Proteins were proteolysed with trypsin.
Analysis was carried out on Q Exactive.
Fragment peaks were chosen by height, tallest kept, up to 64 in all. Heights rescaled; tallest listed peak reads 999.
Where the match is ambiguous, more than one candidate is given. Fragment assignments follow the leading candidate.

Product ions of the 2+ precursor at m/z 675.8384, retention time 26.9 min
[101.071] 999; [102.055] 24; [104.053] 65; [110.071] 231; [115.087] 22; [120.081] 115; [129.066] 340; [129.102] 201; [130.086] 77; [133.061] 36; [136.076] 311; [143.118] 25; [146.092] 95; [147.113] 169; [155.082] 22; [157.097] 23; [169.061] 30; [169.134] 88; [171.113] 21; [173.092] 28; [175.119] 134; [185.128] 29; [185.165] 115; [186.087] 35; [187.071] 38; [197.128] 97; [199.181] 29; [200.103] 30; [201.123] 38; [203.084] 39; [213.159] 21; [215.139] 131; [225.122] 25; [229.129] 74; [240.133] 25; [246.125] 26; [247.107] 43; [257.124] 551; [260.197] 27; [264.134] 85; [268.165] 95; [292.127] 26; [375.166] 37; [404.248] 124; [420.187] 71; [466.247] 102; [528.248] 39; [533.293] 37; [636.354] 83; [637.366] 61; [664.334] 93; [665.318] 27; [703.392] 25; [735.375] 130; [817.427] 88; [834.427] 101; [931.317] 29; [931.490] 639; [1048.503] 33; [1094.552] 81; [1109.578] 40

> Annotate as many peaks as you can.
* 147.113 = y1 +K
* 260.197 = y2 +L
* 404.248 = y4 +GS
* 533.293 = y5 +E
* 664.334 = y6 +M
* 735.375 = y7 +A
* 931.490 = y9 +PV
* 466.247 = y9++
* 1094.552 = y10 +Y
* 129.066 = b2 +GA
* 257.124 = b3 +Q
* 420.187 = b4 +Y
* 129.102 = y1-H2O
* 130.086 = y1-NH3
* 101.071 = a2
* 229.129 = a3
* 143.118 = internal VA-CO
* 169.061 = internal EG-H2O
* 169.134 = internal PV-CO
* 171.113 = internal VA
* 187.071 = internal EG
* 197.128 = internal PV
* 200.103 = internal AQ
* 201.123 = internal SL
* 203.084 = internal AM
* 264.134 = internal QY-CO
* 268.165 = internal PVA
* 292.127 = internal QY
* 528.248 = internal PVAME
* 102.055 = immonium E
* 104.053 = immonium M
* 136.076 = immonium Y

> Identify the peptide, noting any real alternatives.
GAQYPVAMEGSLK
Conf.: 99%

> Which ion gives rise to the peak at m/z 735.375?
The signal at m/z 735.375 is annotated y7: the last 7 residues (AMEGSLK), charge 1+.